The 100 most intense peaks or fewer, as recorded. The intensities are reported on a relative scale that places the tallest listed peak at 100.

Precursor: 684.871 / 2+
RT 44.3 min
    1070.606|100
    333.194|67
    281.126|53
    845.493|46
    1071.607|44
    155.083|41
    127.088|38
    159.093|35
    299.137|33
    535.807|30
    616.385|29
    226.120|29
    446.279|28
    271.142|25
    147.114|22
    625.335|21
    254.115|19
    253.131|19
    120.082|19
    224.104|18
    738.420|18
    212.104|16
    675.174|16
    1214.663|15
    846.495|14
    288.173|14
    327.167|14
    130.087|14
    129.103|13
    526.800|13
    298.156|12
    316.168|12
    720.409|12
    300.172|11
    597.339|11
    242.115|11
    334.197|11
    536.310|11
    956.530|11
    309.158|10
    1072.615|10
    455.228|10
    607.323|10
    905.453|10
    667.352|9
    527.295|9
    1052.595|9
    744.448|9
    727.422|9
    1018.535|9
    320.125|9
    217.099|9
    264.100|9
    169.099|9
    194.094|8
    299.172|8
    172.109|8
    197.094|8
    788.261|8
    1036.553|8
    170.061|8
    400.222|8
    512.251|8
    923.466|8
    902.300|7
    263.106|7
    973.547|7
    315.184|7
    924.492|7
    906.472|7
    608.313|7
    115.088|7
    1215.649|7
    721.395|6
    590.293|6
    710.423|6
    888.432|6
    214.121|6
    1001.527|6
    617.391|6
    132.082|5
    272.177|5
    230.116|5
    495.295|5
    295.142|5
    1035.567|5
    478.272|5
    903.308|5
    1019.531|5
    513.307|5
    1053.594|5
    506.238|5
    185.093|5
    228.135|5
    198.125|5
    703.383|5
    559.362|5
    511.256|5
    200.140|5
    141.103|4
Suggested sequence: GPGSPQTQGIIWK
Reliability: very high, 99%
Not ruled out: none close
Modified residues: none; Chemical formula: C62H97N17O18; Protein match: Calpain-8 (CAPN8, A6NHC0); Protein positions: 64-76; Organism: Homo sapiens; Precursor neutral mass: 1367.727 Da
Interpreted peaks: 1070.606 y9, 333.194 y2, 281.126 b4-18, 845.493 y7, 1071.607 y9+i, 155.083 b2, 127.088 a2, 159.093 W immonium, 299.137 b4, 535.807 y9^2, 616.385 y5, 226.120 internal PQ, 446.279 y3, 271.142 a4, 147.114 y1, 625.335 internal PQTQGI, 224.104 internal PGS-18, 212.104 b3, 1214.663 y11, 846.495 y7+i, 327.167 internal PQT, 130.087 y1-17, 129.103 y1-18, 526.800 y9-18^2, 316.168 y2-17, 300.172 internal IW, 242.115 internal PGS, 334.197 y2+i, 536.310 y9^2+i, 956.530 y8-17, 309.158 internal PQT-18, 1072.615 y9+2i, 455.228 internal PQTQ, 905.453 b10-18, 527.295 y9-17^2, 1052.595 y9-18, 744.448 y6, 727.422 y6-17, 1018.535 b11-18, 194.094 b3-18, 299.172 internal QGI, 1036.553 b11, 400.222 internal TQGI, 512.251 internal PQTQG, 923.466 b10, 973.547 y8, 315.184 y2-18, 617.391 y5+i, 272.177 internal IW-28, 230.116 internal QT, 478.272 y8-18^2, 1019.531 b11-18+i, 1053.594 y9-18+i, 506.238 b6-18, 185.093 internal SP, 198.125 internal PQ-28, 559.362 y4

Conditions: Derived from Homo sapiens. Ion dissociation was performed by HCD.